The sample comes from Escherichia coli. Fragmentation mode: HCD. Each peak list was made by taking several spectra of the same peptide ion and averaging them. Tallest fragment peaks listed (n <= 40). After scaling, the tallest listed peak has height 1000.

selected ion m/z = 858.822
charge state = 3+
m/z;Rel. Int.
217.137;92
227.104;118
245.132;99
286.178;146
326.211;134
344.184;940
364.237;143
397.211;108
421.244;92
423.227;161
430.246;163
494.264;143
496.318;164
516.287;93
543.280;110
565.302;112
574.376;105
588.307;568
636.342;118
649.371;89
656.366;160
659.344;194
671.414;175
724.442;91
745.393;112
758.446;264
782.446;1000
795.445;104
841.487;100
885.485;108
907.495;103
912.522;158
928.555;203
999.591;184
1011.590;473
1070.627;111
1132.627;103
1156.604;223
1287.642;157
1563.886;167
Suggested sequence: SSLKAPSVAAVPPVEAAAAVSPLASGVK
Confidence: probable
PTMs: none | Formula: C115H196N30O36 | Theoretical neutral mass: 2573.4429 Da | Matched intensity: 46% | Cleavages seen: 8 of 27 | Protein's organism: Escherichia coli | Stretches of unproven order: S1-A9, P12-A16, A19-V20, P22-K28
Fragment matches:
286.178: y3-NH3
397.211: internal-PVEA
421.244: b9++
423.227: internal-PPVE
494.264: internal-PPVEA
565.302: internal-PPVEAA
671.414: y7
758.446: y8
782.446: y17++
841.487: b9
912.522: b10
928.555: y10
999.591: y11
1011.590: b11
1070.627: y12
1563.886: y17